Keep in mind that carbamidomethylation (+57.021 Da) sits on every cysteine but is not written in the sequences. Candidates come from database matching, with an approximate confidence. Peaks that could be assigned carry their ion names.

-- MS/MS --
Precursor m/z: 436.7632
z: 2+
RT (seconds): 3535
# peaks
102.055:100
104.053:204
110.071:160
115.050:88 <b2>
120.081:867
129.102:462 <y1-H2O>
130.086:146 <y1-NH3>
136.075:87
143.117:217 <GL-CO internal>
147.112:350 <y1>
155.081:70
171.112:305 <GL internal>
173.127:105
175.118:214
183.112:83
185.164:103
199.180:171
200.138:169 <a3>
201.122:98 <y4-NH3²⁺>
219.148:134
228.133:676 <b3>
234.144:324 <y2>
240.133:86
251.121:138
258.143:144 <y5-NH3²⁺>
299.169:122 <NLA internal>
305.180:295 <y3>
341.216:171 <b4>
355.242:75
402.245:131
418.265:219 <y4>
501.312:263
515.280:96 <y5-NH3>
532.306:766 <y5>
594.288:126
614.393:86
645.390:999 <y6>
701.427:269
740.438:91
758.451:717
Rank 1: GGLLNLASK
P(correct): 0.99
Next best: none
Modifications: none
Elemental formula: C38H69N11O12
Calculated monoisotopic mass: 871.5127 Da
Mass error: -1.0 ppm
Backbone bonds with an ion: 7 of 8
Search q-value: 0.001
Measured neutral mass: 871.512 Da
Order not shown by the fragments: none

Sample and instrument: Source species: Marchantia polymorpha. The study compares Marchantia polymorpha knock-down mutants of the FERONIA homolog (Mpfer-1) and the MARIS homolog (Mpmri-1) with wild-type Tak-1 and Tak-2 by transcriptomics and proteomics. It asks how these cell wall integrity components regulate defense and abscisic acid responses. Sample conditions: run type: fraction series; material: thallus with rhizoids; pooled conditions: Tak-1, Tak-2, Mpfer-1, Mpmri-1; extract: strong cation exchange fractionation; fraction: SCX fraction 8. The peptides come from proteins digested with trypsin. Mass spectrometer Q Exactive Plus, fragmentation HCD.